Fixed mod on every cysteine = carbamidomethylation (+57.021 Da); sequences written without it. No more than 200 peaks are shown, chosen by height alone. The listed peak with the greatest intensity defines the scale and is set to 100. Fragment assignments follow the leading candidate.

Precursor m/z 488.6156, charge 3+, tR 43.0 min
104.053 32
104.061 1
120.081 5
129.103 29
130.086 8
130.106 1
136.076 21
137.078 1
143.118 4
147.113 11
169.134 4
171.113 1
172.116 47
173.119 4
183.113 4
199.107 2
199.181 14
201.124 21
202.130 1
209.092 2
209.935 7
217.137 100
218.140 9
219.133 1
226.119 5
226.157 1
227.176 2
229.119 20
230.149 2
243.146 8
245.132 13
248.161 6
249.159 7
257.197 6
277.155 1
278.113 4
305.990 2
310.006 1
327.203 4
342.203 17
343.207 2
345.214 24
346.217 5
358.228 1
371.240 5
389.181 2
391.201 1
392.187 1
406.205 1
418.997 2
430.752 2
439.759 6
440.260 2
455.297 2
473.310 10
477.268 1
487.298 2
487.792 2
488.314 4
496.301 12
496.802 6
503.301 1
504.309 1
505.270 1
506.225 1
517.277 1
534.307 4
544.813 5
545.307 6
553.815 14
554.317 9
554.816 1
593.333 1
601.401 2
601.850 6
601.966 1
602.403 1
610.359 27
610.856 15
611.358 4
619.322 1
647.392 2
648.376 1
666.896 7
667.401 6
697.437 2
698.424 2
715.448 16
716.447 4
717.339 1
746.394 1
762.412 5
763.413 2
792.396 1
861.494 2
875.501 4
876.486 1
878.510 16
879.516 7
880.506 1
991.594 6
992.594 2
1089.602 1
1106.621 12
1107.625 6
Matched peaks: 147.113 y1 +K | 248.161 y2 +T | 345.214 y3 +P | 473.310 y4 +K | 601.401 y5 +K | 715.448 y6 +N | 358.228 y6 2+ | 878.510 y7 +Y | 439.759 y7 2+ | 991.594 y8 +L | 496.301 y8 2+ | 1106.621 y9 +D | 553.815 y9 2+ | 610.359 y10 2+ +I | 666.896 y11 2+ +I | 245.132 b2 +MI | 129.103 y1-H2O | 130.086 y1-NH3 | 230.149 y2-H2O | 327.203 y3-H2O | 455.297 y4-H2O | 697.437 y6-H2O | 698.424 y6-NH3 | 430.752 y7-H2O 2+ | 1089.602 y9-NH3 | 544.813 y9-H2O 2+ | 217.137 a2 | 171.113 internal PT-CO | 199.107 internal PT | 199.181 internal II-CO | 201.124 internal ID-CO | 226.157 internal KP | 227.176 internal II | 229.119 internal ID | 243.146 internal NK | 249.159 internal LY-CO | 257.197 internal KK | 277.155 internal LY | 278.113 internal YN | 342.203 internal IID | 371.240 internal NKK | 391.201 internal LYN | 505.270 internal IDLY | 506.225 internal DLYN | 534.307 internal YNKK | 104.053 M immonium | 136.076 Y immonium | 130.106 y1-H2O isotope | 137.078 Y immonium isotope | 218.140 a2 isotope | 343.207 internal IID isotope | 346.217 y3 isotope | 440.260 y7 2+ isotope | 496.802 y8 2+ isotope | 554.317 y9 2+ isotope | 554.816 y9 2+ 2nd isotope | 602.403 y5 isotope | 610.856 y10 2+ isotope | 611.358 y10 2+ 2nd isotope | 667.401 y11 2+ isotope | 716.447 y6 isotope | 879.516 y7 isotope | 992.594 y8 isotope | 1107.625 y9 isotope
Suggested sequence: MIIDLYNKKPTK
Probability: 99%
Not ruled out: none found
PTMs: none
Formula: C67H114N16O18S
Bonds covered: 11 of 11
Observed mass: 1462.825 Da

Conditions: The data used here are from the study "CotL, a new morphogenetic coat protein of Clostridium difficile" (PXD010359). Source species: Clostridioides difficile 630. Sample conditions: strain: 630; material: spores; extract: total spore proteins, urea 8 M. The digest was prepared with trypsin. Instrument: Q Exactive HF, HCD.